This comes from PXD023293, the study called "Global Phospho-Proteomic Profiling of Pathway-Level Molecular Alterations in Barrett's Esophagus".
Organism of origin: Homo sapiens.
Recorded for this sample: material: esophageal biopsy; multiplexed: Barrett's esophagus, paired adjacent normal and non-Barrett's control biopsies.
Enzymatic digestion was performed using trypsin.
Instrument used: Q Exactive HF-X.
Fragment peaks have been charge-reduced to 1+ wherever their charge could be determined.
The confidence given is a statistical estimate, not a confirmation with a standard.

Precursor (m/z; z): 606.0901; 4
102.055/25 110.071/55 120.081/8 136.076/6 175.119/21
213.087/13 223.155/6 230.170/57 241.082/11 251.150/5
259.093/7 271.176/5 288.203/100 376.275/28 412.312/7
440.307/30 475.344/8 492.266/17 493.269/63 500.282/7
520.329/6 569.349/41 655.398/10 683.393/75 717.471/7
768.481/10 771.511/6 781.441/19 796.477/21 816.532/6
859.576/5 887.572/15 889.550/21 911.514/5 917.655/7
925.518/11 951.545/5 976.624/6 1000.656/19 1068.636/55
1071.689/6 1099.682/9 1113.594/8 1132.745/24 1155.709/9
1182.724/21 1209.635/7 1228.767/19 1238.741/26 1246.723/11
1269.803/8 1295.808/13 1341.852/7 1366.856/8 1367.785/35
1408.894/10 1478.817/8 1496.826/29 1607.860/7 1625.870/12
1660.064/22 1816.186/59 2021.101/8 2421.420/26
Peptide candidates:
  (+229.16)-PLENLEEEGLPK(+229.16)NPDLR - 0.99
Chemical formula: C101[13C]8H179N25[15N]2O34 | Calculated monoisotopic mass: 2420.3317 Da | Precursor neutral mass: 2420.331 Da | Order not shown by the fragments: P1-L2, G9-L10, P11-N13, P14-D15
Peak identities:
102.06 → immonium E
175.12 → y1
213.09 → int(PD)
230.17 → intact tag
241.08 → int(EE-H2O)
259.09 → int(EE)
271.18 → y2-NH3
288.20 → y2
412.31 → a2
440.31 → b2
500.28 → y4
569.35 → b3
655.40 → a4
683.39 → b4
768.48 → a5
781.44 → int(PK(+229.16)NPD)
796.48 → b5
925.52 → b6
1068.64 → y7
1238.74 → y9
1367.79 → y10
1478.82 → y11-H2O
1496.83 → y11
1607.86 → y12-H2O
1625.87 → y12